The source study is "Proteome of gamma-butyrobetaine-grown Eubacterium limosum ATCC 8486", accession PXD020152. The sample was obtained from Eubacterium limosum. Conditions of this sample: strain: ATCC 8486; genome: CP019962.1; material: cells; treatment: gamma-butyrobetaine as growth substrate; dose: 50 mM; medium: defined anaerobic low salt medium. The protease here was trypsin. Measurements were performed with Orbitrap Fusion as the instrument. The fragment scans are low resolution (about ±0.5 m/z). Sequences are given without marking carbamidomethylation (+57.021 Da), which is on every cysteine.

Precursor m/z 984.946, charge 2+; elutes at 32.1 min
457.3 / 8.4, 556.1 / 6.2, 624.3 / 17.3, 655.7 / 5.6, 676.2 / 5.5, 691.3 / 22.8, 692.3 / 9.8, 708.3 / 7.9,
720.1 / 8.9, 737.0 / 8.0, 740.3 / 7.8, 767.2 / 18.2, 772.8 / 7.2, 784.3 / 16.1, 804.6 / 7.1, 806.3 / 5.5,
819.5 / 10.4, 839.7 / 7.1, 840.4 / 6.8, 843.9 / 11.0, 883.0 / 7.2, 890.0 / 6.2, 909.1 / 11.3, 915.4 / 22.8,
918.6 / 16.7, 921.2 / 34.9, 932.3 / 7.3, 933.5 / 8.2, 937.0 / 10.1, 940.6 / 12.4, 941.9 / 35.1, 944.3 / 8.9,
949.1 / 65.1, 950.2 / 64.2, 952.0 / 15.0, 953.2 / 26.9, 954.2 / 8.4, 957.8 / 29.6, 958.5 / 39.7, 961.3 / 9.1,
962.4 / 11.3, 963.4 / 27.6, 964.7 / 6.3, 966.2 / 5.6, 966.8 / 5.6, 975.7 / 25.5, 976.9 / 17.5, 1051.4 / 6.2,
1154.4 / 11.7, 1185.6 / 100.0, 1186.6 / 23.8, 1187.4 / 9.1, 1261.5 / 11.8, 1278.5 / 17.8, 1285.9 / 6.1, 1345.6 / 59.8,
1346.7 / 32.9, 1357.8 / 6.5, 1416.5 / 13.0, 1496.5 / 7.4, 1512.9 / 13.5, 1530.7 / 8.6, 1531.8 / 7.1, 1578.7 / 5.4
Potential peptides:
1. MCM(ox)NACPLGNISFNPVK, likely, 65%
2. M(ox)CMNACPLGNISFNPVK, long shot, 30%
Precursor neutral mass: 1967.877 Da
Peak identities for the first candidate: y4 457.3; b5 624.3; y6 691.3; y6 M+1 692.3; b6-NH3 767.2; b6 784.3; y7 804.6; y15^2 839.7; y8 918.6; y9-NH3 958.5; y9 975.7; y9 M+1 976.9; b9 1051.4; y11 1185.6; y11 M+1 1186.6; b11-NH3 1261.5; b11 1278.5; y12 1345.6; y12 M+1 1346.7; y13 1416.5; y14-H2O or b13 1512.9; y14 1530.7; y14 M+1 1531.8